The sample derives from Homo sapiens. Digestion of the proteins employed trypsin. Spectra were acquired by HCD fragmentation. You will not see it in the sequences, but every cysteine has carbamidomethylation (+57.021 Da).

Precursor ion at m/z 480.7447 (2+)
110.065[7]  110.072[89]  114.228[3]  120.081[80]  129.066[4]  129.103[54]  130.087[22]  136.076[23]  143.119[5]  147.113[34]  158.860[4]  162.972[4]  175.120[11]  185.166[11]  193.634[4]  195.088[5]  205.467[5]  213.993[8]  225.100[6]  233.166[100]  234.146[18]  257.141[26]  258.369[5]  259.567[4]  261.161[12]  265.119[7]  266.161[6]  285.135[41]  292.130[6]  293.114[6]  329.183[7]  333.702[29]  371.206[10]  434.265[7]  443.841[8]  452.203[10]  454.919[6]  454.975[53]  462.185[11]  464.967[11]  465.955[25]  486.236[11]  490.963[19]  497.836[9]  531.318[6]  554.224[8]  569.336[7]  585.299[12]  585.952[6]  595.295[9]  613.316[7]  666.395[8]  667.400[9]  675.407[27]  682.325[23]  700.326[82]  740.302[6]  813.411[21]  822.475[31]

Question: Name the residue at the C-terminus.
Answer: Lysine, i.e. K.

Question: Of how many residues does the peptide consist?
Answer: The peptide is 8 residues long.

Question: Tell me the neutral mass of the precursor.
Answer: 959.475 Da. Working: subtract the proton mass 1.00728 from the m/z, then multiply by 2.

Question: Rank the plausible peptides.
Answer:
1) FLDVN(deam)SHK (near certain, 99%)

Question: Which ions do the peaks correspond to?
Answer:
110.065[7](unassigned)  110.072[89](immonium H)  114.228[3](unassigned)  120.081[80](immonium F)  129.066[4](unassigned)  129.103[54](y1-H2O)  130.087[22](y1-NH3)  136.076[23](unassigned)  143.119[5](unassigned)  147.113[34](y1)  158.860[4](unassigned)  162.972[4](unassigned)  175.120[11](unassigned)  185.166[11](unassigned)  193.634[4](unassigned)  195.088[5](unassigned)  205.467[5](unassigned)  213.993[8](unassigned)  225.100[6](internal SH)  233.166[100](a2)  234.146[18](unassigned)  257.141[26](unassigned)  258.369[5](unassigned)  259.567[4](unassigned)  261.161[12](b2)  265.119[7](unassigned)  266.161[6](y2-H2O)  285.135[41](unassigned)  292.130[6](unassigned)  293.114[6](unassigned)  329.183[7](unassigned)  333.702[29](unassigned)  371.206[10](y3)  434.265[7](unassigned)  443.841[8](unassigned)  452.203[10](unassigned)  454.919[6](unassigned)  454.975[53](unassigned)  462.185[11](unassigned)  464.967[11](unassigned)  465.955[25](unassigned)  486.236[11](y4)  490.963[19](unassigned)  497.836[9](unassigned)  531.318[6](unassigned)  554.224[8](unassigned)  569.336[7](unassigned)  585.299[12](y5)  585.952[6](unassigned)  595.295[9](unassigned)  613.316[7](unassigned)  666.395[8](unassigned)  667.400[9](unassigned)  675.407[27](unassigned)  682.325[23](y6-H2O)  700.326[82](y6)  740.302[6](unassigned)  813.411[21](y7)  822.475[31](unassigned)

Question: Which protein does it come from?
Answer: Gamma-tubulin complex component 5 (TUBGCP5, Q96RT8), residues 53 to 60.

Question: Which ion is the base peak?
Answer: m/z 233.166 is identified as a2, representing the first 2 residues (FL), charge 1+, minus CO.